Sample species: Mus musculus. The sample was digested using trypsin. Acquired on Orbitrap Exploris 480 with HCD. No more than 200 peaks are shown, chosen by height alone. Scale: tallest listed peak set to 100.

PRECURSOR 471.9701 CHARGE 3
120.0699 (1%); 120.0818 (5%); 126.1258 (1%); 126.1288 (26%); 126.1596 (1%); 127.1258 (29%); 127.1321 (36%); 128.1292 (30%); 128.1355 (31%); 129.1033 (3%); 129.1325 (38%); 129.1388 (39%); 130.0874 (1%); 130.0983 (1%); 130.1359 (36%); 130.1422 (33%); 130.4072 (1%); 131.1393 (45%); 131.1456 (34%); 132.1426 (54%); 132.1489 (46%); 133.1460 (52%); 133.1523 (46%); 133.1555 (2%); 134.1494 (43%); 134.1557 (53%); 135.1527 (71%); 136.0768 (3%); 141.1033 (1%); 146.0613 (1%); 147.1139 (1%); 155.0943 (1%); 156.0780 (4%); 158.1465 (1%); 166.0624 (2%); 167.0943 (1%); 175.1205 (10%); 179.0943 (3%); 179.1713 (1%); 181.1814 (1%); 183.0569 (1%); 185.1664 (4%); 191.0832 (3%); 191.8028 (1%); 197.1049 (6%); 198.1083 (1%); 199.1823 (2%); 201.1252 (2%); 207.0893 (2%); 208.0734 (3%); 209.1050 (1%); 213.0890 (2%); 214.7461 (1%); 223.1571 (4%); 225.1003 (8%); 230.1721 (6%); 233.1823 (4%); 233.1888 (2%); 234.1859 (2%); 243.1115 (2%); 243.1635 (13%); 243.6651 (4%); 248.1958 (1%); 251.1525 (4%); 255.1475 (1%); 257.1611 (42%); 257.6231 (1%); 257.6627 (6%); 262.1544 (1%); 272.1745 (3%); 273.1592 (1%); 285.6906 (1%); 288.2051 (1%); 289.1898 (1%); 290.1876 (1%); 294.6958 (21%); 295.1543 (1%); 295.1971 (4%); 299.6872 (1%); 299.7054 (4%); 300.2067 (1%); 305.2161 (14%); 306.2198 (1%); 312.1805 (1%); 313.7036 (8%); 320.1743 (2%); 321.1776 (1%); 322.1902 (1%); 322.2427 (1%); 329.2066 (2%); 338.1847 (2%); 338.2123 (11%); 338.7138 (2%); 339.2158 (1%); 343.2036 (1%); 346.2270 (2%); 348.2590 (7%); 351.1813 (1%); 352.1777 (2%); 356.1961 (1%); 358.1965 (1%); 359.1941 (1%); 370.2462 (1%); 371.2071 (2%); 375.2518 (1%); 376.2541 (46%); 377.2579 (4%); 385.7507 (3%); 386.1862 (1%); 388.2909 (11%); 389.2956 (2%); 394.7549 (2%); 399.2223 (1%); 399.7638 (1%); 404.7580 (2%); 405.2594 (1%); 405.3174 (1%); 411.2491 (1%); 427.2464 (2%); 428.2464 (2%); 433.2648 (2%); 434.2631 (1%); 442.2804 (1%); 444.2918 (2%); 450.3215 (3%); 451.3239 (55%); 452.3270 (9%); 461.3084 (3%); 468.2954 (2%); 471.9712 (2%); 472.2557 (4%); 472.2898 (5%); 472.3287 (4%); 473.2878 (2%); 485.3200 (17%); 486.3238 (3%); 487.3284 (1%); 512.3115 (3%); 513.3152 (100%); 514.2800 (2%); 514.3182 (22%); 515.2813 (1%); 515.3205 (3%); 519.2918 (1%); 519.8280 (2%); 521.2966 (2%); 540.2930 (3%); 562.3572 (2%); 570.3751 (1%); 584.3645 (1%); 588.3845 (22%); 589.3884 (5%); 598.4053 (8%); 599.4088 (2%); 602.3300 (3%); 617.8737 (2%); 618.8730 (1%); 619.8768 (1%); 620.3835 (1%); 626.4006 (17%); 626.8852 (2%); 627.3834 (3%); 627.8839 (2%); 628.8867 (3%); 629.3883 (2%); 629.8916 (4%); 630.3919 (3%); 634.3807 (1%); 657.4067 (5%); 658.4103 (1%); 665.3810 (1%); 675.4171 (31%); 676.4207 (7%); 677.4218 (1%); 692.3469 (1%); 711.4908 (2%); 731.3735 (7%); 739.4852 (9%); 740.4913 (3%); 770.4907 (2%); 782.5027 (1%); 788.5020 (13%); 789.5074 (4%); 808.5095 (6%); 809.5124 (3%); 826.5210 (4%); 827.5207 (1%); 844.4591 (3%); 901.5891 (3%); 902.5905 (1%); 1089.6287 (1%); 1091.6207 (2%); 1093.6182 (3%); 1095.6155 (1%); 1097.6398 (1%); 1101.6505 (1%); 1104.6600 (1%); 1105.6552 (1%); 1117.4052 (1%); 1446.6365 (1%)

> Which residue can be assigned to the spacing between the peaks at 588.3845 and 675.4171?
A difference of 87.0326 is observed; it matches serine (S), residue mass 87.0320.

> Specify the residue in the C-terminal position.
That is lysine (K).

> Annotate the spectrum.
y1 +K[+304.2071]: 451.3239
y2 +H: 588.3845
y2²⁺: 294.6958
y3 +S: 675.4171
y3²⁺: 338.2123
y4 +L: 788.5020
y4²⁺: 394.7549
y5 +I: 901.5891
y6²⁺ +H: 519.8280
b1 +[+304.2071]-A: 376.2541
b2 +H: 513.3152
b2²⁺: 257.1611
b3 +I: 626.4006
b3²⁺: 313.7036
b4 +L: 739.4852
b4²⁺: 370.2462
b5 +S: 826.5210
y2-H2O: 570.3751
y3-H2O: 657.4067
y3-H2O²⁺: 329.2066
y4-H2O: 770.4907
y4-H2O²⁺: 385.7507
b5-H2O: 808.5095
b5-H2O²⁺: 404.7580
a1: 348.2590
a2: 485.3200
a3: 598.4053
a4: 711.4908
precursor³⁺: 471.9712
int(SH-CO): 197.1049
int(LS): 201.1252
int(SH-H2O): 207.0893
int(HI-CO): 223.1571
int(SH): 225.1003
int(HI): 251.1525
int(LSH-H2O): 320.1743
int(LSH): 338.1847
cleaved tag: 305.2161
tag reporter: 126.1258
tag reporter: 126.1288
tag reporter: 127.1258
tag reporter: 127.1321
tag reporter: 128.1292
tag reporter: 128.1355
tag reporter: 129.1325
tag reporter: 129.1388
tag reporter: 130.1359
tag reporter: 130.1422
tag reporter: 131.1393
tag reporter: 131.1456
tag reporter: 132.1426
tag reporter: 132.1489
tag reporter: 133.1460
tag reporter: 133.1523
tag reporter: 133.1555
tag reporter: 134.1494
tag reporter: 134.1557
tag reporter: 135.1527
int(SH-CO)+i: 198.1083
b2²⁺+i: 257.6627
y2²⁺+i: 295.1971
cleaved tag+i: 306.2198
y3²⁺+i: 338.7138
y3²⁺+2i: 339.2158
b1+i: 377.2579
b5-H2O²⁺+i: 405.2594
y1+i: 452.3270
a2+i: 486.3238
a2+2i: 487.3284
b2+i: 514.3182
b2+2i: 515.3205
y2+i: 589.3884
a3+i: 599.4088
y3-H2O+i: 658.4103
y3+i: 676.4207
y3+2i: 677.4218
b4+i: 740.4913
y4+i: 789.5074
b5-H2O+i: 809.5124
b5+i: 827.5207
y5+i: 902.5905

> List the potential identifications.
[+304.2071]-AHILSHK[+304.2071], 99%